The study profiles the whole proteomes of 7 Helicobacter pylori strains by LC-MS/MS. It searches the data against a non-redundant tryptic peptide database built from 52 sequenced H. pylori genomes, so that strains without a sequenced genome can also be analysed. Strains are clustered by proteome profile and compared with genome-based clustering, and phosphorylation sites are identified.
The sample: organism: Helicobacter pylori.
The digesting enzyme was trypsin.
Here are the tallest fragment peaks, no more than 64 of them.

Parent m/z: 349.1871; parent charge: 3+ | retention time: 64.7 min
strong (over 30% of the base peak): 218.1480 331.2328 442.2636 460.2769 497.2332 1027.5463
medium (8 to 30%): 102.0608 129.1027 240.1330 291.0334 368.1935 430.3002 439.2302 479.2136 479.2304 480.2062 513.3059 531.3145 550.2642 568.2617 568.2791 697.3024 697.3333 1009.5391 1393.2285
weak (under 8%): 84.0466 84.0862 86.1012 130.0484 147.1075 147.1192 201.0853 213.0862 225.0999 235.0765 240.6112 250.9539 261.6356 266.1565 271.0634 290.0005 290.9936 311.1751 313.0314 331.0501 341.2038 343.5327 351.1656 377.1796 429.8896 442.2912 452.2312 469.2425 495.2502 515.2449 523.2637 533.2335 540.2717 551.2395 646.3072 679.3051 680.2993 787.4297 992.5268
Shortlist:
#1 EKQEAELAK, probability 98%
Mods: none
Theoretical neutral mass: 1044.5451 Da
Backbone bonds with an ion: 4 of 8
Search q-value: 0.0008
Explained peaks:
y4	460.28
b4-H2O	497.23
y3	331.23
y4-H2O	442.26
y2	218.15
b5-H2O	568.28
y5	531.31
b3-H2O	368.19
b6-H2O	697.30
y1-H2O	129.10
b2-H2O	240.13
y5-H2O	513.31
y5^2	266.16
b4	515.24
EA internal	201.09